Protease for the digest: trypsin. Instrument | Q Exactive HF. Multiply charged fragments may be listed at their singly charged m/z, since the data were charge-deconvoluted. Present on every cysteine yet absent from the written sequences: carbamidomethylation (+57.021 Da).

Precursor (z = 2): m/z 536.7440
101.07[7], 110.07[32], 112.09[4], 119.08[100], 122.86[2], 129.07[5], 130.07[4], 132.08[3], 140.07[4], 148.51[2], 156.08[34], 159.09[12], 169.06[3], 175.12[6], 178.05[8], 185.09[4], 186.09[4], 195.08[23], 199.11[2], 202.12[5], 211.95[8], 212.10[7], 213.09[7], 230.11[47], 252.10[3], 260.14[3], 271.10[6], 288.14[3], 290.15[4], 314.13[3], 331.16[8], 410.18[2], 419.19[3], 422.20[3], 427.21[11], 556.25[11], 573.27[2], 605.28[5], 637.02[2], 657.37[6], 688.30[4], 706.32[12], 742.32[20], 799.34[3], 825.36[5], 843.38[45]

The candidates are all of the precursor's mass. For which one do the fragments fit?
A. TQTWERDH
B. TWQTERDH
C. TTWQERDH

Result: A, TQTWERDH. Matching b and y ions: 9 for A, 5 for B and 4 for C.

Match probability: 99%
Matched peaks: 101.07 imm(Q) | 110.07 imm(H) | 112.09 imm(R-NH3) | 156.08 y1 | 159.09 imm(W) | 202.12 a2 | 212.10 b2-H2O | 213.09 b2-NH3 | 230.11 b2 | 260.14 int TW-CO | 271.10 y2 | 288.14 int TW | 314.13 b3-NH3 | 331.16 b3 | 410.18 y3-NH3 | 422.20 y6^2 | 427.21 y3 | 556.25 y4 | 742.32 y5 | 825.36 y6-H2O | 843.38 y6